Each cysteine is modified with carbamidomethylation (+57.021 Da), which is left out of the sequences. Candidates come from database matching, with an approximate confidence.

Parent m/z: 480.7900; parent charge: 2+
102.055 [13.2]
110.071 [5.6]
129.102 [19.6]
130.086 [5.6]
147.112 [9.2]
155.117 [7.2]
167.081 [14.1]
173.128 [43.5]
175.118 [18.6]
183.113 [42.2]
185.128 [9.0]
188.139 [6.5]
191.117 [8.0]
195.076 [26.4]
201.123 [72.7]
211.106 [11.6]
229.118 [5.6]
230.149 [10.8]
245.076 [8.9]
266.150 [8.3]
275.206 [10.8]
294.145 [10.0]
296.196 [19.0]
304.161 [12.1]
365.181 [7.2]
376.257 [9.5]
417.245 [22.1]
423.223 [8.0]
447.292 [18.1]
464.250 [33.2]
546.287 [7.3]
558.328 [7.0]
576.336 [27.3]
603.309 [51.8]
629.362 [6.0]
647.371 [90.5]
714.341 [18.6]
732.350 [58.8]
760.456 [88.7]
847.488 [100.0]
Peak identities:
147.11  y1 +K
275.21  y2 +K
376.26  y3 +T
447.29  y4 +A
576.34  y5 +E
647.37  y6 +A
760.46  y7 +L
847.49  y8 +S
201.12  b2 +LS
129.10  y1-H2O
130.09  y1-NH3
558.33  y5-H2O
629.36  y6-H2O
183.11  b2-H2O
296.20  b3-H2O
173.13  a2
185.13  int. LA
230.15  int. TK
102.06  imm(E)
Sequence: LSLAEATKK
Chance of being right: 0.99
Elemental formula: C42H77N11O14; Precursor error: +0.3 ppm; Backbone bonds with an ion: 8 of 8; Order taken from the database: none

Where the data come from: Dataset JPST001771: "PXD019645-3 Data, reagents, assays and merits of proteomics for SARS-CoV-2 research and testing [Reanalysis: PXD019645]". Experimental condition: material: cells. Cleavage enzyme: trypsin. These spectra were measured on Orbitrap Fusion Lumos.